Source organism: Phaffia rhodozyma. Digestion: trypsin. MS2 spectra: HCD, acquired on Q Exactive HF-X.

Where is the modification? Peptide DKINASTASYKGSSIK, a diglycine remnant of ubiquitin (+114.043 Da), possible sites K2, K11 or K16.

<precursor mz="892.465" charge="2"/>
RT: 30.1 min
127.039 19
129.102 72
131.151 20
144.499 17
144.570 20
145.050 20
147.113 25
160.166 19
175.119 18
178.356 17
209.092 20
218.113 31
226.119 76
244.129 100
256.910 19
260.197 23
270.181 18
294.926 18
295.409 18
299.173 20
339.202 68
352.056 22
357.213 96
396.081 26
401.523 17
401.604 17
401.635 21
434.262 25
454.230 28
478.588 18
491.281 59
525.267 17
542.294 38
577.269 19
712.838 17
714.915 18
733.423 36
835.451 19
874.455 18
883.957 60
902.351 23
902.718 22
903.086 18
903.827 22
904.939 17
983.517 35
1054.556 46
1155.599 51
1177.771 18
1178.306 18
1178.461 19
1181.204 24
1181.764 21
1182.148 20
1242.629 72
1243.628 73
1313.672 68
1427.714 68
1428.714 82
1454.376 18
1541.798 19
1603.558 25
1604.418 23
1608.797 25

Site: K11. Peptide: DKINASTASYK[GG]GSSIK. The evidence from y1 at 147.113, y4 at 434.262 and y5 at 491.281 fits K11 and not K16. Localization to K11 is in line with b2 at 244.129, b3 at 357.213 and y11 at 1242.629; localization to K2 is not.

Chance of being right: 99%
What each peak is: 244.129 = b2, 357.213 = b3, 1428.714 = y13 iso1, 226.119 = b2-H2O, 1243.628 = y11 iso1, 129.102 = y1-H2O, 1242.629 = y11, 1427.714 = y13, 1313.672 = y12, 339.202 = b3-H2O, 883.957 = precursor-NH3^2, 491.281 = y5, 1155.599 = y10, 1054.556 = y9, 542.294 = b5, 733.423 = y6, 983.517 = y8, 454.230 = b4-NH3, 147.113 = y1, 434.262 = y4, 260.197 = y2, 299.173 = int. INA, 525.267 = b5-NH3